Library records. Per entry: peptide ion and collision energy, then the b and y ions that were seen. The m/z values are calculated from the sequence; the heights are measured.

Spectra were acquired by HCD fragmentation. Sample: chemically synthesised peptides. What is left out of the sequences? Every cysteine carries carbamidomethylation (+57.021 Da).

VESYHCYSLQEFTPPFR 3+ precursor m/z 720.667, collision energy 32
175.119|8 [y1]
229.118|12 [b2]
258.650|23 [y4²⁺]
419.240|16 [y3]
513.703|5 [b8²⁺]
516.293|100 [y4]
570.245|2 [b9²⁺]
616.273|12 [b5]
617.341|48 [y5]
634.274|2 [b10²⁺]
698.796|2 [b11²⁺]
764.409|53 [y6]
776.303|13 [b6]
893.452|55 [y7]
939.367|12 [b7]
966.441|2 [y15²⁺]
1021.510|21 [y8]
1026.399|25 [b8]
1134.594|2 [y9]
1139.483|14 [b9]
1267.541|11 [b10]
1396.584|9 [b11]

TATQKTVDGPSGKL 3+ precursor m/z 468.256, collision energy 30
132.102|27 [y1]
173.092|100 [b2]
251.155|43 [y5²⁺]
260.197|17 [y2]
279.666|20 [y6²⁺]
317.218|23 [y3]
404.250|27 [y4]
501.303|51 [y5]
530.293|13 [b5]
558.325|76 [y6]
565.314|36 [y11²⁺]
615.838|97 [y12²⁺]
631.341|17 [b6]
651.357|21 [y13²⁺]
673.352|73 [y7]
772.420|15 [y8]
873.468|37 [y9]
1001.563|27 [y10]

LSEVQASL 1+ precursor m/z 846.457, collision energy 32
132.102|7 [y1]
201.123|45 [b2]
219.134|24 [y2]
290.171|4 [y3]
330.166|100 [b3]
418.230|23 [y4]
429.234|54 [b4]
517.298|5 [y5]
557.293|19 [b5]
628.330|24 [b6]
715.362|5 [b7]

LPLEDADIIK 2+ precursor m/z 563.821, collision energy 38
147.113|55 [y1]
211.144|80 [b2]
260.197|42 [y2]
324.228|5 [b3]
373.281|26 [y3]
453.271|5 [b4]
458.753|1 [y8²⁺]
488.308|13 [y4]
507.279|56 [y9²⁺]
559.345|33 [y5]
568.298|5 [b5]
674.372|35 [y6]
754.362|40 [b7]
803.415|100 [y7]
867.446|5 [b8]
916.499|86 [y8]
1013.551|18 [y9]